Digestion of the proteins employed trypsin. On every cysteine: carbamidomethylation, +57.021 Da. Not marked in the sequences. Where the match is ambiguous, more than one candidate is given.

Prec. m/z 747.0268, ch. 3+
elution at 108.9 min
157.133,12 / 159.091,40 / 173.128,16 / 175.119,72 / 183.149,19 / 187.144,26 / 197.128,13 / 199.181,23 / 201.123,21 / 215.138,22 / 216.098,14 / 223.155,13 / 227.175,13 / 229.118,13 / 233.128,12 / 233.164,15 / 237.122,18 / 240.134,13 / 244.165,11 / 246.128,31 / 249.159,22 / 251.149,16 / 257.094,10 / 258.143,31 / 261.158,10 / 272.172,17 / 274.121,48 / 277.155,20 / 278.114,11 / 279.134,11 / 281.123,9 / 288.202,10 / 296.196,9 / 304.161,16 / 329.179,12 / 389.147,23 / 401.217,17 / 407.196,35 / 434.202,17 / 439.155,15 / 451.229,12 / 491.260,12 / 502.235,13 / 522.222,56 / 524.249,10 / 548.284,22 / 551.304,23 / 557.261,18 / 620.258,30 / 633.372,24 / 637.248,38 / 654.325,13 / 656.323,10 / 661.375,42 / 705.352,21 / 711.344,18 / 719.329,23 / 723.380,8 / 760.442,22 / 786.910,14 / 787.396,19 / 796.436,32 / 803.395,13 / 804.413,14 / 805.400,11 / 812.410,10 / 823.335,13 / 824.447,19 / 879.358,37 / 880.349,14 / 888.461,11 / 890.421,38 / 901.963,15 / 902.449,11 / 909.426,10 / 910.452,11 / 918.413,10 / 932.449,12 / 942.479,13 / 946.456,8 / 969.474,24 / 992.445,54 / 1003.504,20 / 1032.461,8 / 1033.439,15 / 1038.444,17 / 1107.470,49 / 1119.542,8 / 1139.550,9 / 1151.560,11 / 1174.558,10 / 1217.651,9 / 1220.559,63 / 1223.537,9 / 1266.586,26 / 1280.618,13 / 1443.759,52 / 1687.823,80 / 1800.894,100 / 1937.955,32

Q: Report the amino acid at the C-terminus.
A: Arginine, symbol R.

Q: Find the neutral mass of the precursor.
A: Neutral mass: 2238.059 Da; formula: (m/z − 1.00728) × 3.

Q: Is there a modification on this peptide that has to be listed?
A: Yep: deamidation on N1.

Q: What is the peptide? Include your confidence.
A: N(deam)GEHLDEIREIEFVHNMR - 0.85

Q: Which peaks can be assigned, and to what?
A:
m/z 175.119: y1 +R
m/z 557.261: y4 +HNM
m/z 279.134: y4^2
m/z 656.323: y5 +V
m/z 803.395: y6 +F
m/z 932.449: y7 +E
m/z 1174.558: y9 +EI
m/z 1443.759: y11 +IR
m/z 786.910: y12^2 +E
m/z 1687.823: y13 +D
m/z 1800.894: y14 +L
m/z 1937.955: y15 +H
m/z 969.474: y15^2
m/z 439.155: b4
m/z 654.325: b11^2
m/z 910.452: b15^2
m/z 524.249: b9-H2O^2

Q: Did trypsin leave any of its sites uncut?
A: After R9; 1 in total.

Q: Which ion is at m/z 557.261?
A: For m/z 557.261, the assignment is y4: the last 4 residues (HNMR), charge 1+.

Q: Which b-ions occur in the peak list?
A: b4, b11 and b15.

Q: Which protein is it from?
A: EF-hand domain-containing protein (A0A5K4FCA5), residues 268 to 285.